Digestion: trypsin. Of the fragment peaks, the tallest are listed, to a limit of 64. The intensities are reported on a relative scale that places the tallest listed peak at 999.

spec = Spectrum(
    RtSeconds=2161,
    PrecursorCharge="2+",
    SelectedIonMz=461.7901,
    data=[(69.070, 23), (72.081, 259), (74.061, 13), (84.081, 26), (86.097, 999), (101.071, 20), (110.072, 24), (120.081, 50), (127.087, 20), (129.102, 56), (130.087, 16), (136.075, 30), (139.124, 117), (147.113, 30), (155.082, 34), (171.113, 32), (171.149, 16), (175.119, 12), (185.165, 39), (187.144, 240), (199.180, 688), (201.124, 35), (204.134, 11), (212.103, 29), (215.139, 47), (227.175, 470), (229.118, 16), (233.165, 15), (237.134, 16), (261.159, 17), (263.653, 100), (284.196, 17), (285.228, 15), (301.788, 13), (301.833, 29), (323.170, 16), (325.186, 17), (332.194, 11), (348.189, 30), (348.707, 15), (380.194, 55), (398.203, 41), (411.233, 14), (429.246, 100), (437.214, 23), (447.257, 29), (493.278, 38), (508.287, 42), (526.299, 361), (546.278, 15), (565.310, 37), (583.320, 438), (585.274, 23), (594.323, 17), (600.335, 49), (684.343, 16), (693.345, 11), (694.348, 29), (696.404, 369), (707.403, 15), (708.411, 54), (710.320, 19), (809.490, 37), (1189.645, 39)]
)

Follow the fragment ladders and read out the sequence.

Precursor m/z 461.7901, charge 2+, neutral mass 921.566 Da.

From a start of water plus a proton (19.018), the y ions read from the C-terminal end:
y1 147.113: +128.095 = K
y2 204.134: +57.021 = G
y 583.320: +379.186 = a gap of unknown composition
y 696.404: +113.084 = L/I
y 809.490: +113.086 = L/I
Last y -> MH+ (whole peptide): 113.08 = L/I

Reading, N- to C-terminus: LLL(379.186 Da)GK (unresolved stretches are given as masses). Read L as L or I.

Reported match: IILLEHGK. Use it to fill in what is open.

379.186 Da is LEH, whose residues add up to 379.186.
Peptide mass: 921.565 Da (calculated).

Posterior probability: 99%
Peak identities:
* 84.08 = K-NH3 immonium
* 86.10 = L/I immonium
* 110.07 = H immonium
* 129.10 = y1-H2O
* 130.09 = y1-NH3
* 147.11 = y1
* 199.18 = a2
* 204.13 = y2
* 227.18 = b2
* 348.71 = y6++
* 380.19 = int. LEH
* 437.21 = int. LEHG
* 493.28 = int. LLEH
* 565.31 = y5-H2O
* 583.32 = y5
* 696.40 = y6
* 809.49 = y7
Likely co-fragmented peptide: TIIFVNSK [z=2] - b2 215.14, y3 348.19, y4 447.26, y5 594.32, y6 707.40